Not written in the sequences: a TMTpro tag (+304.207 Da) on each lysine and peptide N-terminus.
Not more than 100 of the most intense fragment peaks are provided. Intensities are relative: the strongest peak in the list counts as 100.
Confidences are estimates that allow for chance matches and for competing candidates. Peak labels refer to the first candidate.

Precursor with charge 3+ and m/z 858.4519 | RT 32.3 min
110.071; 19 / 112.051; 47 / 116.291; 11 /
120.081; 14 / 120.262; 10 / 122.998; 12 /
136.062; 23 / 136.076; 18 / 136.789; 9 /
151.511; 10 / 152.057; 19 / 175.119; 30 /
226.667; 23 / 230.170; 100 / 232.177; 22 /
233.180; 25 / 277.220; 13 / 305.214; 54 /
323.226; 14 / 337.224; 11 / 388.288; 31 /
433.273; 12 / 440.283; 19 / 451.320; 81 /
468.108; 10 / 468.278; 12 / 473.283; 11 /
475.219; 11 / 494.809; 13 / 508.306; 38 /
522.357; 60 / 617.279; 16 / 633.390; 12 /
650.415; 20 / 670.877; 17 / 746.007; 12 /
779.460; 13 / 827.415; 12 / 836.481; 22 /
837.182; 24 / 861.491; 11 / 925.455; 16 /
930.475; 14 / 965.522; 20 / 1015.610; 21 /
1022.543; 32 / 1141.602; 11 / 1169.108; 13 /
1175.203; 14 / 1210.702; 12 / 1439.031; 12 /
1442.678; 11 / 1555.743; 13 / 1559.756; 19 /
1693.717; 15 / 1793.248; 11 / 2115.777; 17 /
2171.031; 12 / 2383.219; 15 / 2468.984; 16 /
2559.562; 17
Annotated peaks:
ion	m/z
y(1) +K	451.320
y(2) +A	522.357
y(3) +Q	650.415
y(4) +E	779.460
y(5) +G	836.481
y(6) +E	965.522
y(7) +G	1022.543
b(1) +Y	468.278
b(3) +KD	1015.610
b(3)++	508.306
y(3)-NH3	633.390
a(1)	440.283
immonium F	120.081
immonium Y	136.076
cleaved tag	305.214
Peptide call: YKDM(+15.99)NQFGEGEQAK, probability 0.99
Mods: oxidation on M4
Elemental formula: C94[13C]21H180N22[15N]6O35S
Calculated mass: 2572.3413 Da
Backbone bonds with an ion: 9 of 13
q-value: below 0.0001
Observed mass: 2572.334 Da

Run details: Biological source: Homo sapiens. Sample details: strain: LNCaP; material: nuclear lysate. Protein digestion was performed with trypsin. These are HCD spectra acquired on Orbitrap Exploris 480.